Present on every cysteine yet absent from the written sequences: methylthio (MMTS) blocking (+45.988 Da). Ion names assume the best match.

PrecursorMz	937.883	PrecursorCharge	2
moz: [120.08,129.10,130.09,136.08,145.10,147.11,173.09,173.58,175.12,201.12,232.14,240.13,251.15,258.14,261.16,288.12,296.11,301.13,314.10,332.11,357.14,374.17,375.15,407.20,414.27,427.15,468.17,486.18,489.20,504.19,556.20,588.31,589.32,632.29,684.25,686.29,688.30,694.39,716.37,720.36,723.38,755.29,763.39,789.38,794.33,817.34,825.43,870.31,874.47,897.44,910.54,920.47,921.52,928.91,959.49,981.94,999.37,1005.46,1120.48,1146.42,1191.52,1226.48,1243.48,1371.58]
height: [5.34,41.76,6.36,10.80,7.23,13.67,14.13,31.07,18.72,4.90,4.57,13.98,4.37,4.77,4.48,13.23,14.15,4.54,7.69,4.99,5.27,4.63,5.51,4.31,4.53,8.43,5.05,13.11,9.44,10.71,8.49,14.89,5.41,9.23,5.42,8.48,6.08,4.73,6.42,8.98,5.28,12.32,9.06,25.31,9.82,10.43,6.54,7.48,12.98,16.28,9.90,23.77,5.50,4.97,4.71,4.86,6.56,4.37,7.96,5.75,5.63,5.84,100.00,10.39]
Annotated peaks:
147.11	y1
296.11	y2
427.15	y3
556.20	y4
684.25	y5
755.29	y6
870.31	y7
999.37	y8
1146.42	y9
1243.48	y10
1371.58	y11
686.29	y11++
794.33	y13++
173.09	b2
288.12	b3
375.15	b4
504.19	b5
632.29	b6
1005.46	b9
1120.48	b10
1191.52	b11
129.10	y1-H2O
130.09	y1-NH3
1226.48	y10-NH3
357.14	b4-H2O
486.18	b5-H2O
145.10	a2
240.13	internal EK-H2O
258.14	internal EK
314.10	internal DSE-H2O
332.11	internal DSE
374.17	internal PFE
489.20	internal PFED
120.08	F immonium
First choice: TADSEKPFEDAQEMCK
How sure: near certain
Modifications: only the fixed ones; Calculated monoisotopic mass: 1873.7532 Da; Share of listed intensity explained: 59%; Backbone bonds with an ion: 14 of 15; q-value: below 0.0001; Organism: Mus musculus; Observed mass: 1873.751 Da; Order not fixed by the main ion series: T1-A2

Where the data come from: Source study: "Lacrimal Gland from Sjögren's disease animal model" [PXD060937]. Sampled organism(s): Mus musculus. Lacrimal glands lysed in 8 M urea buffer, sonicated; 200 µg protein digested with trypsin/Lys-C on S-Trap; nanoLC (C18, 120 min gradient) on Orbitrap Fusion, DDA top-20 HCD, label-free quantitation. Conditions of this sample: material: lacrimal gland; strain: NOR/LtJ (NOD-derived); health: Sjögren's disease model (dry eye); time: 38 weeks of age; extract: urea lysate, S-Trap tryptic digest. Digested with trypsin. The instrument was Orbitrap Fusion ETD, and the fragmentation method was HCD.